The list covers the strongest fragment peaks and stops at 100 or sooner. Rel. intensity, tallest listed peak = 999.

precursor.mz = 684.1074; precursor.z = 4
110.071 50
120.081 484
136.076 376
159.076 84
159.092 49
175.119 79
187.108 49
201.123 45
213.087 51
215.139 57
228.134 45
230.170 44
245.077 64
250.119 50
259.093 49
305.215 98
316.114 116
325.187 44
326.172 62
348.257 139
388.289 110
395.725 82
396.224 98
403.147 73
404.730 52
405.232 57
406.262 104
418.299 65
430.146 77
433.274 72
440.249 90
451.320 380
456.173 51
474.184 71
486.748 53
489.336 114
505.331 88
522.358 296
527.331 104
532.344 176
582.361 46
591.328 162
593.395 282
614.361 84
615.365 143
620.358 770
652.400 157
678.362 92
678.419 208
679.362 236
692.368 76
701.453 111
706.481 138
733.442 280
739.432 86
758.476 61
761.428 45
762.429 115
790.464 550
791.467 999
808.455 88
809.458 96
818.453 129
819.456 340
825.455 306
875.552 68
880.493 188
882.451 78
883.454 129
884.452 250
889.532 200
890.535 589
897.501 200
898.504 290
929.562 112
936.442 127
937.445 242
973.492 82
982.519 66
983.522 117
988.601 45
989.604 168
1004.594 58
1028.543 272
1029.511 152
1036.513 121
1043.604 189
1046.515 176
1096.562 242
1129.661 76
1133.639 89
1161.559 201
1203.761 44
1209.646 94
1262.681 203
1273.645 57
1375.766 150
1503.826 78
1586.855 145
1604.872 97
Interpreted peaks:
  175.119 y(1) +R
  591.328 y(5)
  678.362 y(6) +S
  882.451 y(8) +GF
  406.262 b(1) +[TMTpro]-T
  505.331 b(2) +V
  620.358 b(3) +D
  733.442 b(4) +I
  790.464 b(5) +G
  889.532 b(6) +V
  988.601 b(7) +V
  527.331 y(5)-CH4SO
  614.361 y(6)-CH4SO
  761.428 y(7)-CH4SO
  818.453 y(8)-CH4SO
  316.114 AED internal
  403.147 SAED internal
  120.081 F immonium
  136.076 Y immonium
  305.215 whole tag
Best candidate: [TMTpro]-TVDIGVVSAEDALNYGFSGVM[Oxidation]LR
Reliability: 0.99
Calculated mass: 2732.4016 Da | Precursor mass error: -0.4 ppm | Bonds covered: 11 of 22 | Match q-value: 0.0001 | Protein: NADH dehydrogenase [ubiquinone] iron-sulfur protein 2, mitochondrial (Ndufs2, Q641Y2) | Protein positions: 272-294 | Species: Rattus norvegicus | Neutral mass: 2732.400 Da | Order not fixed by the main ion series: S8-Y15, G16-F17, G19-L22

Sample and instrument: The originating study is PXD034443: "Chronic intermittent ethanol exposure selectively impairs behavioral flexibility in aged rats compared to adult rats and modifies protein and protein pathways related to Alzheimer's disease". The biological material was derived from Rattus norvegicus. Sample details: material: hippocampus; time: aged (70 weeks old at start); tmt mix: ethanol gavage and water gavage rats; fraction: 3. The digestion used trypsin. Instrument of acquisition: Q Exactive HF.